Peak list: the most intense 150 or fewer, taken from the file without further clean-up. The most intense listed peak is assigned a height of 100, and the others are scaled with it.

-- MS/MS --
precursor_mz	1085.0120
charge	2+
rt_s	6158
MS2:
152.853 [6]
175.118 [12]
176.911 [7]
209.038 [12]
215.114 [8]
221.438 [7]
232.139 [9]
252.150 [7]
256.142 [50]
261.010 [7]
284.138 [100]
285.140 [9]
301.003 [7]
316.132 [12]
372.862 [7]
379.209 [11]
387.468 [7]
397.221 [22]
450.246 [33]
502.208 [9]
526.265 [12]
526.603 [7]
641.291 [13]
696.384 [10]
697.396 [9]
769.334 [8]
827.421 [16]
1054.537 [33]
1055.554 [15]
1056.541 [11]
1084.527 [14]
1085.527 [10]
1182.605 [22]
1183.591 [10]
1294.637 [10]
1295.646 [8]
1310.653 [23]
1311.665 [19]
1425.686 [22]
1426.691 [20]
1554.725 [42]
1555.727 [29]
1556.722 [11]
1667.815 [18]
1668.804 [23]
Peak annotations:
m/z 284.14: int. PW
m/z 256.14: int. PW-CO
m/z 1554.73: y(14)
m/z 1054.54: y(10)
m/z 450.25: y(4)
m/z 1555.73: y(14) iso1
m/z 1668.80: y(15) iso1
m/z 1310.65: y(12)
m/z 1425.69: y(13)
m/z 1182.61: y(11)
m/z 397.22: int. PWI
m/z 1426.69: y(13) iso1
m/z 1311.67: y(12) iso1
m/z 1667.82: y(15)
m/z 827.42: y(7)
m/z 641.29: int. PWIED
m/z 526.27: int. PWIE
m/z 175.12: y(1)
m/z 316.13: b(3)
m/z 379.21: y(3)
m/z 1556.72: y(14) iso2
m/z 696.38: y(6)
m/z 285.14: int. PW iso1
m/z 232.14: y(2)
m/z 502.21: b(4)
m/z 215.11: y(2)-NH3
Plausible peptides:
- SMPWIEDQQGGLMFVAFGR (prob. 99%)
Calculated monoisotopic mass: 2168.0183 Da
Explained intensity: 78%
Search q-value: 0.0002
Protein: Dyp-type peroxidase (NITMOv2_0083, A0A0K2G6G9)
Residues: 223-241

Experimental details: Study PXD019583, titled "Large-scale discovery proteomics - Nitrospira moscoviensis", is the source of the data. This one is from Nitrospira moscoviensis. Conditions of this sample: run type: fraction series; strain: M-1; genome: NZ_CP011801.1; material: cells; medium: NOB mineral salts medium with nitrite; setting: membrane bioreactor, steady state; extract: soluble protein fraction, high pH reversed-phase fractionated; fraction: high pH fraction 2. Protease: trypsin. Measurements were performed with Q Exactive as the instrument.